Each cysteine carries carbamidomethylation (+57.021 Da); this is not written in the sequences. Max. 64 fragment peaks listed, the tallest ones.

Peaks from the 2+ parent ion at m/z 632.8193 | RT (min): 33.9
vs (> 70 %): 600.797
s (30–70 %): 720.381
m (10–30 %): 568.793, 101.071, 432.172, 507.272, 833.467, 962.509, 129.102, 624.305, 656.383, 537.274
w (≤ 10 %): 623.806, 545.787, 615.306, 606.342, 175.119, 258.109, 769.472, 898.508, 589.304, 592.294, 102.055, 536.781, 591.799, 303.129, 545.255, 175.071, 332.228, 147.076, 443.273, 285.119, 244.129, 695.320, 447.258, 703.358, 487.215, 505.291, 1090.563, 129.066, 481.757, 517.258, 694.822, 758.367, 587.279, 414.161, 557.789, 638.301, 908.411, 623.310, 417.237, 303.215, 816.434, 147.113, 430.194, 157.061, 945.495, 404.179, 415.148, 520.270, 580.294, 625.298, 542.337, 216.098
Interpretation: SSQEINVGM(ox)KR
Confidence: firm, 99%
Other contenders: none found
Elemental formula: C50H89N17O19S | Calculated mass: 1263.6241 Da | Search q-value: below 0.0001 | Neutral mass: 1263.624 Da | Order taken from the database: G8-M9
Labelled peaks: 175.119 (y1), 303.215 (y2), 507.272 (y4), 606.342 (y5), 720.381 (y6), 833.467 (y7), 417.237 (y7++), 962.509 (y8), 481.757 (y8++), 1090.563 (y9), 545.787 (y9++), 589.304 (y10++), 175.071 (b2), 303.129 (b3), 432.172 (b4), 545.255 (b5), 758.367 (b7), 443.273 (y4-CH4SO), 542.337 (y5-CH4SO), 656.383 (y6-CH4SO), 703.358 (y6-NH3), 769.472 (y7-CH4SO), 816.434 (y7-NH3), 898.508 (y8-CH4SO), 536.781 (y9-H2O++), 537.274 (y9-NH3++), 580.294 (y10-H2O++), 157.061 (b2-H2O), 285.119 (b3-H2O), 414.161 (b4-H2O), 415.148 (b4-NH3), 147.076 (a2), 404.179 (a4), 517.258 (a5), 624.305 (precursor-NH3++), 216.098 (int SQ), 258.109 (int QE), 101.071 (imm Q), 102.055 (imm E)

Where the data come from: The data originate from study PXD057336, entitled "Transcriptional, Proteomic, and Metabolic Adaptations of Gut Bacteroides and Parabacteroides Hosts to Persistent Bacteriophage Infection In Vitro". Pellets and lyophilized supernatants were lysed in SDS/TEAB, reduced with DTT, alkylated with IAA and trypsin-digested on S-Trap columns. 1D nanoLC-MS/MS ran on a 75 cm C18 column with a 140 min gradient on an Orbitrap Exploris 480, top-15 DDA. Peptides were generated by digestion with trypsin. Fragmentation by HCD; spectra measured on Orbitrap Exploris 480.